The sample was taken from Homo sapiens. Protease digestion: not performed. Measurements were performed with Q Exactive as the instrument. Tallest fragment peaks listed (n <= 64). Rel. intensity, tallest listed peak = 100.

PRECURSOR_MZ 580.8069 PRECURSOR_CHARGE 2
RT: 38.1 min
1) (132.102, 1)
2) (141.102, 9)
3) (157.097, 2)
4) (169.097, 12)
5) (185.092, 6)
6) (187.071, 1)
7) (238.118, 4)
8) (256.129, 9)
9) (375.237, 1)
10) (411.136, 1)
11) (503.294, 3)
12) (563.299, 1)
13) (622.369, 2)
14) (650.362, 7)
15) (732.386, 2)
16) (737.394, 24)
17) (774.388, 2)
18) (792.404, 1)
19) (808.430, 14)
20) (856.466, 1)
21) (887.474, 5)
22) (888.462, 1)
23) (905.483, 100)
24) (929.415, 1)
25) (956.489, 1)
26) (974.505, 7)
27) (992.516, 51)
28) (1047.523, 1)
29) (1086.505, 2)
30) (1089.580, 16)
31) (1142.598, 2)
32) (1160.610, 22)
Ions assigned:
132.102,y1 +L
375.237,y3 +RS
503.294,y4 +Q
650.362,y5 +F
737.394,y6 +S
808.430,y7 +A
905.483,y8 +P
992.516,y9 +S
169.097,b2 +AP
256.129,b3 +S
887.474,y8-18
888.462,y8-17
974.505,y9-18
238.118,b3-18
141.102,a2
1160.610,parent
157.097,internal PS-28
185.092,internal PS
Leading candidate: APSPASFQRSL [99%]
Bonds covered: 8 of 10; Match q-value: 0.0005; Protein: AT-rich interactive domain-containing protein 1B (ARID1B, Q8NFD5); Residues: 1623-1633; Neutral mass: 1159.599 Da